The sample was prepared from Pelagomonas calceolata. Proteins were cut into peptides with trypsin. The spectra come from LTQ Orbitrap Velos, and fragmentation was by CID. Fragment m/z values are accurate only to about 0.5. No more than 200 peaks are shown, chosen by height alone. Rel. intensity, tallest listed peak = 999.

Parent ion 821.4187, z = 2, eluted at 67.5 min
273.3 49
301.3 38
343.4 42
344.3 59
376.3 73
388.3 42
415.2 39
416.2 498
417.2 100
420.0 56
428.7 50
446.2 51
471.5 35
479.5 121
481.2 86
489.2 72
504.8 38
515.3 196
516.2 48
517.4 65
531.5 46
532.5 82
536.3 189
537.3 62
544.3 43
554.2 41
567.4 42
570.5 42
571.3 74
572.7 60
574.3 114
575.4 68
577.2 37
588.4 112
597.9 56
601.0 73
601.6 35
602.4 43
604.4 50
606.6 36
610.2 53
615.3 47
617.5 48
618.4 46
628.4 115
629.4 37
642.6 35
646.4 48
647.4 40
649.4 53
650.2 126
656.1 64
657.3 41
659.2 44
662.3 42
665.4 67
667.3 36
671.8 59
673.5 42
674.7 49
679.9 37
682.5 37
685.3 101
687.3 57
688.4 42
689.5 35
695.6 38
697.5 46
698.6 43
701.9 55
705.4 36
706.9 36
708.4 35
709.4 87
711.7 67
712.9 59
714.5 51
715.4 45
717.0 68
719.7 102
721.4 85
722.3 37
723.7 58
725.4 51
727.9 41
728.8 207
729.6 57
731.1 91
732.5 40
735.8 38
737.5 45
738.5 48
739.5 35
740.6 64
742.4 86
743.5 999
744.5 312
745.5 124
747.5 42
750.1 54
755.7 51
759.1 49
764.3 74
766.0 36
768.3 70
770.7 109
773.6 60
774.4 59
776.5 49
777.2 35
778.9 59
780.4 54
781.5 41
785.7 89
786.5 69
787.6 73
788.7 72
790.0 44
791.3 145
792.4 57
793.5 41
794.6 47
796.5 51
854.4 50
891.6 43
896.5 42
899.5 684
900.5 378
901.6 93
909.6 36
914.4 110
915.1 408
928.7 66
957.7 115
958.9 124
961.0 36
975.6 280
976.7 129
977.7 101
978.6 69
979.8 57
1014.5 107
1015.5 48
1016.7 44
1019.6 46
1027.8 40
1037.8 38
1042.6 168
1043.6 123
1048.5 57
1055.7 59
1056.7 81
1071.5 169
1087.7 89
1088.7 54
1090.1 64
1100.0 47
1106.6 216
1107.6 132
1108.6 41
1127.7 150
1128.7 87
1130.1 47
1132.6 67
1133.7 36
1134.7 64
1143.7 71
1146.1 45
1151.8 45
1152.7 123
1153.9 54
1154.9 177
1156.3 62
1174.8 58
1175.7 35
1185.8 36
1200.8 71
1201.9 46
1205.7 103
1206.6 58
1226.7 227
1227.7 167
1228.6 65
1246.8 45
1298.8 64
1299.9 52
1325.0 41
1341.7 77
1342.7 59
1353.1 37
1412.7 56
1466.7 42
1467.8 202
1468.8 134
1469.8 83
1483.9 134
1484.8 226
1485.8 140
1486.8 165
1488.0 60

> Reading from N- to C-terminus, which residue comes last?
Residue: arginine (R).

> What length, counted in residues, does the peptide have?
12 residues in total.

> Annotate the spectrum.
536.3 y(4), 665.4 y(5), 899.5 y(7), 1014.5 y(8), 1127.7 y(9), 1226.7 y(10), 1341.7 y(11), 301.3 b(1), 416.2 b(2), 515.3 b(3), 628.4 b(4), 743.5 b(5), 1106.6 b(8), 1205.7 b(9), 1467.8 b(11), 725.4 b(5)-H2O, 796.5 b(6)-H2O, 273.3 a(1), 388.3 a(2), 417.2 b(2) 13C, 516.2 b(3) 13C, 537.3 y(4) 13C, 629.4 b(4) 13C, 744.5 b(5) 13C, 900.5 y(7) 13C, 1015.5 y(8) 13C, 1107.6 b(8) 13C, 1128.7 y(9) 13C, 1206.6 b(9) 13C, 1227.7 y(10) 13C, 1342.7 y(11) 13C, 1468.8 b(11) 13C

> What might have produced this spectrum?
[TMT6plex]-ADVLDAYEVFDR
Confidence: 99%
Not ruled out: none

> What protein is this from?
Potassium channel domain-containing protein (PECAL_6P16650, A0A8J2WTB4), residues 312 to 323.